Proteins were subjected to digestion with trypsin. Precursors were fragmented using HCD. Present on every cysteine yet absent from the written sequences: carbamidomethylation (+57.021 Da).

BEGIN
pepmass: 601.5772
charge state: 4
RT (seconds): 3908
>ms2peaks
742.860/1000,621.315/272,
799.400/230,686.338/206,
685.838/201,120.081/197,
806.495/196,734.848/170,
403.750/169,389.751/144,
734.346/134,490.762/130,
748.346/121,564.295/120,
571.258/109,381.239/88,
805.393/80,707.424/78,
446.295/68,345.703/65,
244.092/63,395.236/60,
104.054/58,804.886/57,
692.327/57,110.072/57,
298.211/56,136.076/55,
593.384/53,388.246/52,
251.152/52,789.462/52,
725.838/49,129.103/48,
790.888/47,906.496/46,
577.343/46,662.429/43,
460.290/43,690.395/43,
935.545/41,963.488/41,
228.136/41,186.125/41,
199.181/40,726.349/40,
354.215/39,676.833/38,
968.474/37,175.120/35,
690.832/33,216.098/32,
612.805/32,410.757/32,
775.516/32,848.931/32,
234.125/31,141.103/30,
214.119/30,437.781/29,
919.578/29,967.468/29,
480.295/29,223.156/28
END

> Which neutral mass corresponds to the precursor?
2402.280 Da, calculated as (m/z − 1.00728) × 4.

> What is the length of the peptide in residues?
Number of residues: 20.

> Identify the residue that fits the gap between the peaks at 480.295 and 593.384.
The step is 113.089; leucine or isoleucine (L/I) has residue mass 113.084 and matches it.

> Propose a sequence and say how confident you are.
TKHLLNVINENFGTLAFCRR
Certainty: 0.98

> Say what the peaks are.
742.860 y12++; 621.315 y10++; 799.400 y13++; 686.338 y11++ isotope; 685.838 y11++; 120.081 immonium F; 806.495 b7+; 734.848 y12-NH3++ isotope; 403.750 b7++; 734.346 y12-NH3++; 490.762 y8++; 564.295 y9++; 707.424 b6+; 345.703 b6-NH3++; 244.092 internal NE; 395.236 b7-NH3++; 692.327 y5-NH3+; 110.072 immonium H; 593.384 b5+; 251.152 internal HL; 789.462 b7-NH3+; 790.888 y13-NH3++; 460.290 b8++; 690.395 b6-NH3+; 963.488 y8-NH3+; 228.136 internal LN; 186.125 internal NV-CO; 354.215 b6++; 676.833 y11-H2O++; 175.120 y1+; 216.098 internal NE-CO; 612.805 y10-NH3++; 848.931 y14++; 214.119 internal NV; 919.578 b8+; 480.295 b4+; 223.156 internal HL-CO